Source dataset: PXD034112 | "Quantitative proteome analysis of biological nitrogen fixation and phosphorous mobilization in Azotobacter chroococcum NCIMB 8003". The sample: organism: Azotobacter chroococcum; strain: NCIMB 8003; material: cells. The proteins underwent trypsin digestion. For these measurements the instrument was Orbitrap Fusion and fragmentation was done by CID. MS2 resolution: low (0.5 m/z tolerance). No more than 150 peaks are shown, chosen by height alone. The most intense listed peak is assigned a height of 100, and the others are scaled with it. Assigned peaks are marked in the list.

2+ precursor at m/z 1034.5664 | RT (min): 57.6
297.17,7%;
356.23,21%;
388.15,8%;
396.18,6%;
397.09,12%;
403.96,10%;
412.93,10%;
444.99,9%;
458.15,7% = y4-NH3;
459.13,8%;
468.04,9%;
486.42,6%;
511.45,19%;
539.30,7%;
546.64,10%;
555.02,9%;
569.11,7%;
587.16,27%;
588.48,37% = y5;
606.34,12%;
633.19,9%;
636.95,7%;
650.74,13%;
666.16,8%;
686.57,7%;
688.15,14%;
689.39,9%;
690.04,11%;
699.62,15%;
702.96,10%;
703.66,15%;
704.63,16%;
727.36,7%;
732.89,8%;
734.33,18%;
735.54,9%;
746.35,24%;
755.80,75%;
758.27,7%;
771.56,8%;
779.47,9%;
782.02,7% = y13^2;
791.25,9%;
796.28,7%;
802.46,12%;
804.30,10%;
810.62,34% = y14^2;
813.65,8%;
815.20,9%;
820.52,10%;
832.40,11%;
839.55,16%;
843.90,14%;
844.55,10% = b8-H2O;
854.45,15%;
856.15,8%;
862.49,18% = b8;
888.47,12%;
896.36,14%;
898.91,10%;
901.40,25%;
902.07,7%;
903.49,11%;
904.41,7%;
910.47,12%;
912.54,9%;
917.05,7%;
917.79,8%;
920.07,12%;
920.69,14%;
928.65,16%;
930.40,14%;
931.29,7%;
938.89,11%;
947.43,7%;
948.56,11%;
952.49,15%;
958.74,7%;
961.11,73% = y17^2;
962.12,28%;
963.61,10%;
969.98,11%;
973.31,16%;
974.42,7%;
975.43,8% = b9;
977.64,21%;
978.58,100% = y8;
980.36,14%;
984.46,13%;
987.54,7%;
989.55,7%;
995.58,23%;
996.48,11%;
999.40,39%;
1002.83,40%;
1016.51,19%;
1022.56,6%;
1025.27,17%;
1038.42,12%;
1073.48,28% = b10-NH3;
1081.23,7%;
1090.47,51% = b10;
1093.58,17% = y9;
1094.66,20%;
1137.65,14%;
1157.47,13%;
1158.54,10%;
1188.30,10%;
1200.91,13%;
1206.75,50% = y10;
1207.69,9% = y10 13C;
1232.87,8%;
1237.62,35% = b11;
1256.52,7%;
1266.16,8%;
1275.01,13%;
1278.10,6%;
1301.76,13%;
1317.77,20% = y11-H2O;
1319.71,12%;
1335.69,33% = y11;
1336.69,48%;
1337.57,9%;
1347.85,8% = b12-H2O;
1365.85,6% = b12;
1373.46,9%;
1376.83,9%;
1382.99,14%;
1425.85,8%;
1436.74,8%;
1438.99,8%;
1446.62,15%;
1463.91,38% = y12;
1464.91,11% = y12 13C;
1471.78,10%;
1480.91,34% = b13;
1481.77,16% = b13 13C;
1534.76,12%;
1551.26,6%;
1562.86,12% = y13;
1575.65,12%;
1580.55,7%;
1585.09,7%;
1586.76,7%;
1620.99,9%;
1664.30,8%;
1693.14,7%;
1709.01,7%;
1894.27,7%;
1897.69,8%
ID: FTAEGVKEIDFKDLNTLK (0.99)
Mods: none; Monoisotopic mass: 2067.0888 Da; Error: +14.2 ppm; Intensity explained: 30%; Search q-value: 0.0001; Neutral mass: 2067.118 Da; Residues whose order the peaks leave open: T2-E4, L14-K18